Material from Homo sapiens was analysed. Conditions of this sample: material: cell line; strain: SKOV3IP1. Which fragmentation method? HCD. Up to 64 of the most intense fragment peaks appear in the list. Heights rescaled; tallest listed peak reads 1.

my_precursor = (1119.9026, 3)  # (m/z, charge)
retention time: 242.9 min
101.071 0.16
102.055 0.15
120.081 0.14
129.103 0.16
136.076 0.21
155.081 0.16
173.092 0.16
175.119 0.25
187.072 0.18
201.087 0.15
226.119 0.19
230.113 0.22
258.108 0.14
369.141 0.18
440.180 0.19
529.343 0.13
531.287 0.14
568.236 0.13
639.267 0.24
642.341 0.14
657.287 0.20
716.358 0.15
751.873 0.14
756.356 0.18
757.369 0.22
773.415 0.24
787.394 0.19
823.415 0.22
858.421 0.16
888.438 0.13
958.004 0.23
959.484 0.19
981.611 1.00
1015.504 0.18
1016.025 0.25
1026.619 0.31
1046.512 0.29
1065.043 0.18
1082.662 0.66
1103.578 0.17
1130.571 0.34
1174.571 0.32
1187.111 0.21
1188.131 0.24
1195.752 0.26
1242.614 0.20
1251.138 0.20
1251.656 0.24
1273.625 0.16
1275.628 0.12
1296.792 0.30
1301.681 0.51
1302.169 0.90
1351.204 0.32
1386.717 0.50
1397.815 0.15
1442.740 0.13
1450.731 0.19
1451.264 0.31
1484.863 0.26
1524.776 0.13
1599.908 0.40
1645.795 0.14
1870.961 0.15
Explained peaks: Imm-Q at 101.071, a1 at 102.055, Imm-F at 120.081, a2 at 173.092, y1 at 175.119, internal EG at 187.072, b2 at 201.087, internal PQ at 226.119, internal TQ at 230.113, internal QE at 258.108, b4-H2O at 369.141, b5-H2O at 440.180, y4 at 531.287, b6-H2O at 568.236, b7-H2O at 639.267, b7 at 657.287, b8 at 756.356, y6 at 773.415, y14++ at 823.415, y7 at 888.438, y16++ at 958.004, y8 at 959.484, y17++ at 1015.504, y9 at 1046.512, y18++ at 1065.043, y19++ at 1130.571, y10 at 1174.571, y20++ at 1187.111, y21-NH3++ at 1242.614, y21++ at 1251.138, y11 at 1273.625, y22++ at 1301.681, y23++ at 1351.204, y24++ at 1386.717, y25++ at 1450.731, y14 at 1645.795
Candidate sequences:
1. EAEGAQAVTQLMVDRLPQFVQSADLEVQER (near certain, 99%)
Calculated mass: 3356.6671 Da
Mass error: +5.6 ppm
Bonds covered: 20 of 29
Source protein: AP-3 complex subunit delta-1 (AP3D1, O14617)
Precursor neutral mass: 3356.686 Da
Residues the ladder does not order: E1-A2, E3-A5, R15-L16, P17-F19, L25-E26, V27-E29